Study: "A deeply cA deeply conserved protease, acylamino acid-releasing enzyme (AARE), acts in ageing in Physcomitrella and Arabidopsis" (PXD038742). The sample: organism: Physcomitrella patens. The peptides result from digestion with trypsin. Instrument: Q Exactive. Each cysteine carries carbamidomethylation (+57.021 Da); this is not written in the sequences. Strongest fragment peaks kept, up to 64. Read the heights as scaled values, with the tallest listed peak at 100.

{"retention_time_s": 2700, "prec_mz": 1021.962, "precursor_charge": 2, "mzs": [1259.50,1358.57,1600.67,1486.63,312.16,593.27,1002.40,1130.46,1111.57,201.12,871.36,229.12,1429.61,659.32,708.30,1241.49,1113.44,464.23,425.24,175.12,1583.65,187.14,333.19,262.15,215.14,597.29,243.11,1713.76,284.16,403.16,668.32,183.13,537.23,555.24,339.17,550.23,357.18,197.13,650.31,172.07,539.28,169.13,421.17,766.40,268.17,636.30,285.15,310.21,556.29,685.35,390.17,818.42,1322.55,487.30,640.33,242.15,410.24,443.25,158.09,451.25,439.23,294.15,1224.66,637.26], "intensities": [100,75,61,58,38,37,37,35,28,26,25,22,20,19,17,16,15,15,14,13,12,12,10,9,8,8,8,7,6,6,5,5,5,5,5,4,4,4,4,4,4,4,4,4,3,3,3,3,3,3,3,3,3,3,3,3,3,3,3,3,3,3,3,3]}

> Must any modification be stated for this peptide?
No reportable modification.

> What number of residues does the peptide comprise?
Length: 18 residues.

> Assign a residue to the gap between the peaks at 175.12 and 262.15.
The two peaks differ by 87.03; this matches serine (S), residue mass 87.03.

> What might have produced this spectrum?
1. DLTLNGAVEQMYDEMASR (0.99)

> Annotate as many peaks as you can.
158.09 -> y(1)-NH3, 172.07 -> int NG, 175.12 -> y(1), 187.14 -> int LT-CO, 197.13 -> int LT-H2O, 201.12 -> a(2), 215.14 -> int LT, 229.12 -> b(2), 243.11 -> int NGA, 262.15 -> y(2), 285.15 -> int LNG, 312.16 -> b(3)-H2O, 333.19 -> y(3), 339.17 -> int VEQ-H2O, 357.18 -> int VEQ, 425.24 -> b(4)-H2O, 443.25 -> b(4), 464.23 -> y(4), 539.28 -> b(5)-H2O, 593.27 -> y(5), 597.29 -> b(6)-NH3, 668.32 -> b(7)-NH3, 685.35 -> b(7), 708.30 -> y(6), 766.40 -> b(8)-H2O, 871.36 -> y(7), 1002.40 -> y(8), 1113.44 -> y(9)-NH3, 1130.46 -> y(9), 1241.49 -> y(10)-H2O, 1259.50 -> y(10), 1358.57 -> y(11), 1429.61 -> y(12), 1486.63 -> y(13), 1583.65 -> y(14)-NH3, 1600.67 -> y(14), 1713.76 -> y(15)